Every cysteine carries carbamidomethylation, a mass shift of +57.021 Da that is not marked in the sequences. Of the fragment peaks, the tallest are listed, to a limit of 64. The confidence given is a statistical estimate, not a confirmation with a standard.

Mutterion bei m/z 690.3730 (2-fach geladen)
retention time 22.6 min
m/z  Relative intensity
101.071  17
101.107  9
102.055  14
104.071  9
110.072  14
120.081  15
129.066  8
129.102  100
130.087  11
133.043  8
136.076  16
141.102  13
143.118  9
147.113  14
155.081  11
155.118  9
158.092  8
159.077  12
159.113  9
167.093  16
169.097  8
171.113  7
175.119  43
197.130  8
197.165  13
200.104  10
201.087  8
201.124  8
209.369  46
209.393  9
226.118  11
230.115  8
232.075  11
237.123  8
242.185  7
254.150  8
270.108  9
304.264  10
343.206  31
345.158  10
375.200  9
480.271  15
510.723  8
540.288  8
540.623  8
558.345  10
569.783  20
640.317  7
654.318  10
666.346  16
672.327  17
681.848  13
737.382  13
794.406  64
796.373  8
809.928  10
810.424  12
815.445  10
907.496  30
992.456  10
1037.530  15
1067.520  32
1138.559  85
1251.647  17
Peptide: KIACIGAWHPAR
Confidence in the match: 0.99
Not ruled out: nothing close
Chemical formula: C62H98N20O14S
Error: +1.6 ppm
Bonds covered: 10 of 11
Source protein: Ribosomal protein RPL3 (TGGT1_227360, A0A125YQV1)
Neutral mass: 1378.731 Da
Residues the ladder does not order: P10-A11
Ion assignments:
175.119: y1
343.206: y3
480.271: y4
666.346: y5
737.382: y6
794.406: y7
907.496: y8
1067.520: y9
1138.559: y10
569.783: y10(2+)
1251.647: y11
242.185: b2
1037.530: b9
158.092: y1-NH3
101.107: a1
681.848: precursor-NH3(2+)
101.071: GA-CO internal
129.066: GA internal
141.102: PA-CO internal
143.118: IG-CO internal
169.097: PA internal
171.113: IG internal
232.075: AC internal
345.158: IAC internal
110.072: imm H
133.043: imm C(cam)

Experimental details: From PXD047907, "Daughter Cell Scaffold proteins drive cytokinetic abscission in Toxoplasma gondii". Source organism: Toxoplasma gondii GT1. Conditions of this sample: material: tachyzoites. The digest was prepared with trypsin. Mass spectrometer used: Q Exactive.